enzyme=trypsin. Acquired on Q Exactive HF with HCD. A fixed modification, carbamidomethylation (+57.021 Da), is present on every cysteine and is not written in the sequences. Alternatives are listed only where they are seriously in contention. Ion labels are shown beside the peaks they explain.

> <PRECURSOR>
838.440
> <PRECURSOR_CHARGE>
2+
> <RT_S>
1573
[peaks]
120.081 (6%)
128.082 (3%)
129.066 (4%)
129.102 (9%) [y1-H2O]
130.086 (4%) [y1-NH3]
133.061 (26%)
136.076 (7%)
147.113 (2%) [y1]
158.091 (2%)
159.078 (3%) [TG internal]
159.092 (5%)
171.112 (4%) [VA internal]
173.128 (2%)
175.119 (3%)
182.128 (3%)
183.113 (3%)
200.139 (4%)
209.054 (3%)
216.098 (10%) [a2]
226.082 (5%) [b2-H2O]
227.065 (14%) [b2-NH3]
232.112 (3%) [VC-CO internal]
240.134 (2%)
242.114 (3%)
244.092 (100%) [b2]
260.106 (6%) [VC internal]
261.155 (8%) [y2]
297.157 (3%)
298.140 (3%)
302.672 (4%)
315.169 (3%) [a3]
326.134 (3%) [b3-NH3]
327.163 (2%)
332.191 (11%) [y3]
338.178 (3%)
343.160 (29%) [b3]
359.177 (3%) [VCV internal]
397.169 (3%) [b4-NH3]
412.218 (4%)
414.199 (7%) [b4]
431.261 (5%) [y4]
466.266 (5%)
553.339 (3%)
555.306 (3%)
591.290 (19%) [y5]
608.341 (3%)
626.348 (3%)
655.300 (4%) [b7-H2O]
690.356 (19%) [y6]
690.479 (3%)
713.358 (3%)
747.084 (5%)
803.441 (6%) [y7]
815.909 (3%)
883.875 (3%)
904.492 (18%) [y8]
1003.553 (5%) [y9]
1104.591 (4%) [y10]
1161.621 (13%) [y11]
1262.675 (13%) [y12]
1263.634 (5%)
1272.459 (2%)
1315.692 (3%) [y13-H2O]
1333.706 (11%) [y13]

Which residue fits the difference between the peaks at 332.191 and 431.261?
A difference of 99.070 is observed; it matches valine (V), residue mass 99.068.

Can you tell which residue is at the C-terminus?
K, that is, lysine.

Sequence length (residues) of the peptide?
16 residues.

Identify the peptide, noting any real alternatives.
DQVATGTVTIVCVANK (99%)

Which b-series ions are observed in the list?
b2, b3 and b4.

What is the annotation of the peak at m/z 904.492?
mz=904.492; ion=y8; description=the last 8 residues (TIVCVANK), charge 1+

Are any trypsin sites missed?
Zero.